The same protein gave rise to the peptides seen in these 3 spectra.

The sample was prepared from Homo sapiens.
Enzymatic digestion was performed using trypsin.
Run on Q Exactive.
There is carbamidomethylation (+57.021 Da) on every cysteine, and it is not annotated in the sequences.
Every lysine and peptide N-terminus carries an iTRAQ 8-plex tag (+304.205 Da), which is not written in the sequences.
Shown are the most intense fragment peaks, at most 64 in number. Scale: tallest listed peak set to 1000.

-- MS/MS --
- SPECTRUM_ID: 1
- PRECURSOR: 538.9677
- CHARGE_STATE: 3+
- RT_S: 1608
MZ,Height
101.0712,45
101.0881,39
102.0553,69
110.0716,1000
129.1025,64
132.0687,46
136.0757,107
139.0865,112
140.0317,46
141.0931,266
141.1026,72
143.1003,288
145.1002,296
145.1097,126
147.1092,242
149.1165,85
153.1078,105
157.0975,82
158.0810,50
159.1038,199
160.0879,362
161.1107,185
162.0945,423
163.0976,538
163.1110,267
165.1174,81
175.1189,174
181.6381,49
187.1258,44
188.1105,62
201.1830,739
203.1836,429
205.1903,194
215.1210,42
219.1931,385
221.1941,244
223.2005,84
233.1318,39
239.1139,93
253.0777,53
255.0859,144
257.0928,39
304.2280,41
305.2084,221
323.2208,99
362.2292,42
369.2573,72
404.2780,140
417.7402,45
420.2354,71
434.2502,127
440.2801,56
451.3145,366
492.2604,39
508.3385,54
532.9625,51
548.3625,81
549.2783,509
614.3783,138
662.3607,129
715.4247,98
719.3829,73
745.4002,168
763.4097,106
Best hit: EDITHTYK 99%
Annotated peaks:
  102.06 immonium E
  110.07 immonium H
  136.08 immonium Y
  305.21 tag ion
  417.74 y4-H2O²⁺
  434.25 b1
  451.31 y1
  492.26 b6-H2O²⁺
  532.96 prec-H2O³⁺
  549.28 b2
  614.38 y2
  662.36 b3
  715.42 y3
  745.40 b4-H2O
  763.41 b4

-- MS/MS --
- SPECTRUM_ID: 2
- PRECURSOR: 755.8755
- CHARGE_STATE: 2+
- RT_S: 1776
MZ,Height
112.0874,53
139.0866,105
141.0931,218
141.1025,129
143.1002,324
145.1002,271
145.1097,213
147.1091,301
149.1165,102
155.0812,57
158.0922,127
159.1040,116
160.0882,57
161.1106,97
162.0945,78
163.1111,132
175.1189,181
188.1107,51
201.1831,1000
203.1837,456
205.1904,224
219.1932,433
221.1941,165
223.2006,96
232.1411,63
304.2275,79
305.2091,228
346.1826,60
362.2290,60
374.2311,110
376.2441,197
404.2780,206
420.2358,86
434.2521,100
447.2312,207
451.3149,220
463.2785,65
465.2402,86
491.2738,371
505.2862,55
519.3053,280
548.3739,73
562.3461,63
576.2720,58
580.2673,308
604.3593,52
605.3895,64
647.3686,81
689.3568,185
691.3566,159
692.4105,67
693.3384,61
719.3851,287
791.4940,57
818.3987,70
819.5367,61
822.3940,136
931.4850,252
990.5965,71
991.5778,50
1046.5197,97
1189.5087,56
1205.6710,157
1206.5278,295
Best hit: CDLELETNGR 99%
Annotated peaks:
  112.09 immonium R-NH3
  158.09 y1-NH3
  175.12 y1
  232.14 y2
  346.18 y3
  447.23 y4
  465.24 b1
  576.27 y5
  580.27 b2
  689.36 y6
  818.40 y7
  822.39 b4
  931.49 y8
  1046.52 y9

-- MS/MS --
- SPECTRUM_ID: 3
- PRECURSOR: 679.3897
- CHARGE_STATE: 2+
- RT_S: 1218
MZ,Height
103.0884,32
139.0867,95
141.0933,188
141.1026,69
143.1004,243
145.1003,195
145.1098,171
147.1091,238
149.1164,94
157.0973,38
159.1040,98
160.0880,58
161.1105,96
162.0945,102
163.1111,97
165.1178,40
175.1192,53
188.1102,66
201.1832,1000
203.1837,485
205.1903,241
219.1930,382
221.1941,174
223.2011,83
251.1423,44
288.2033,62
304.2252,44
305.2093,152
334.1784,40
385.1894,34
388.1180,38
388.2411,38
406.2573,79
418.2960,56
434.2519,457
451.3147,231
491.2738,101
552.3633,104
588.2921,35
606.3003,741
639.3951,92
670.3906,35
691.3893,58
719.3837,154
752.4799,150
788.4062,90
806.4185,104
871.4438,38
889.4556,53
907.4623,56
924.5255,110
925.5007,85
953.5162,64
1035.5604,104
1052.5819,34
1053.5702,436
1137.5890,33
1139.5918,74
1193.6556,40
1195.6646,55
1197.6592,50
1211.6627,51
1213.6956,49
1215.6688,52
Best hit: EGDLSTK 99%
Annotated peaks:
  305.21 tag ion
  406.26 a1
  434.25 b1
  451.31 y1
  491.27 b2
  552.36 y2
  588.29 b3-H2O
  606.30 b3
  639.40 y3
  670.39 prec-H2O²⁺
  691.39 a4
  719.38 b4
  752.48 y4
  788.41 b5-H2O
  806.42 b5
  889.46 b6-H2O
  907.46 b6
  924.53 y6

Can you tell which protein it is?
Protein-glutamine gamma-glutamyltransferase 2 (TGM2, P21980).

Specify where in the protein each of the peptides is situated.
CDLELETNGR (10-19), EGDLSTK (381-387), EDITHTYK (437-444).

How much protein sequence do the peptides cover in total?
Of 687 residues, they cover 25 (4%).